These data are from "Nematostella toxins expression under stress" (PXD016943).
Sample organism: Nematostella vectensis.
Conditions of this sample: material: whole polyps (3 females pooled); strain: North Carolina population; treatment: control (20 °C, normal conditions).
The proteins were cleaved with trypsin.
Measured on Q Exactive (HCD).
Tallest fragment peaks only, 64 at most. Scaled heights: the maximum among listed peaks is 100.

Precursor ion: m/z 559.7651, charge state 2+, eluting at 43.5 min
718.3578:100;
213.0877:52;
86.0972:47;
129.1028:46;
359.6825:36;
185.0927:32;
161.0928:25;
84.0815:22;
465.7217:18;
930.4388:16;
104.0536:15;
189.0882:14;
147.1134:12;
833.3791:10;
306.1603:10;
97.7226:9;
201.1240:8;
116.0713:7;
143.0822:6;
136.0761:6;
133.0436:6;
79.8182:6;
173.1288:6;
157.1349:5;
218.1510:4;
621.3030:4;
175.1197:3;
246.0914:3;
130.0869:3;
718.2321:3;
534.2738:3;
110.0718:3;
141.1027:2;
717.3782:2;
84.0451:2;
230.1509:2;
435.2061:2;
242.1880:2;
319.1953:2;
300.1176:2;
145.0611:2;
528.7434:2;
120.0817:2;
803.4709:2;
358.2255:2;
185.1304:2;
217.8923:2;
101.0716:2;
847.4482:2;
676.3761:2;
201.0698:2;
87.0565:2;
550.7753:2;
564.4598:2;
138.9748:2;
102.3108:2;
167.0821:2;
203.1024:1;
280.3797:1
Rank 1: TSPDPSVEMR
Probability correct: 0.99
Chemical formula: C45H75N13O18S | Error: +7.4 ppm | Intensity explained: 58% | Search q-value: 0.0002 | Source protein: Peptidase S1 domain-containing protein (NEMVEDRAFT_v1g109239, A7S8Y5) | Position in protein: 65-74 | Species: Nematostella vectensis | Residues whose order the peaks leave open: T1-S2
Ions assigned: 84.0451 (imm E-H2O), 104.0536 (imm M), 161.0928 (a2), 167.0821 (int. SP-H2O), 175.1197 (y1), 185.0927 (int. SP), 189.0882 (b2), 213.0877 (int. PD), 300.1176 (int. SPD), 306.1603 (y2), 359.6825 (y6++), 435.2061 (y3), 465.7217 (y8++), 534.2738 (y4), 621.3030 (y5), 718.3578 (y6), 833.3791 (y7), 930.4388 (y8)